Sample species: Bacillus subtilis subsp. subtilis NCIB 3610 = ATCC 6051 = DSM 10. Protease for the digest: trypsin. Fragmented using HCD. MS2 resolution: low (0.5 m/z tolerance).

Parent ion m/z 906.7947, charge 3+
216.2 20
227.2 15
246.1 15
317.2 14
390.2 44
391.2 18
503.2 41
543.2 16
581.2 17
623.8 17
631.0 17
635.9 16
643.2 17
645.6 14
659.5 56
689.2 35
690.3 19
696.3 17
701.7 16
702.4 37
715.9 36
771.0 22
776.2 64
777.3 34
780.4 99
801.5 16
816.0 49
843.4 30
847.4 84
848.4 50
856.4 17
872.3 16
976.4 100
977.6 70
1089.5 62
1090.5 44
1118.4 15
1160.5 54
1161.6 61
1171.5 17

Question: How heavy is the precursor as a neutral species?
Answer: 2717.362 Da, from (m/z − 1.00728) × 3.

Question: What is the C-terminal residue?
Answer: Arginine [R].

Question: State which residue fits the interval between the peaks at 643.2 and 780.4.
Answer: Between the peaks lies a gap of 137.2, matching histidine (H), for which the residue mass is 137.1.

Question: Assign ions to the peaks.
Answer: y3 = 390.2, y4 = 503.2, b12++ = 631.0, b7 = 643.2, b13++ = 659.5, y5 = 689.2, y5 isotope = 690.3, y12++ = 701.7, b14++ = 715.9, b15-H2O++ = 771.0, y6 = 776.2, y6 isotope = 777.3, b8 = 780.4, y7 = 847.4, y7 isotope = 848.4, b17++ = 872.3, y8 = 976.4, y8 isotope = 977.6, y9 = 1089.5, y9 isotope = 1090.5, y10 = 1160.5

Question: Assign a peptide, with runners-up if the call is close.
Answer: AKGGTEVHFGEFGIQALEASWITNR [99%]

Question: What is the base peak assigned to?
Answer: The signal at m/z 976.4 is annotated y8: the last 8 residues (EASWITNR), charge 1+.

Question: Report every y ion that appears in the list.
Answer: y3, y4, y5, y6, y7, y8, y9, y10 and y12.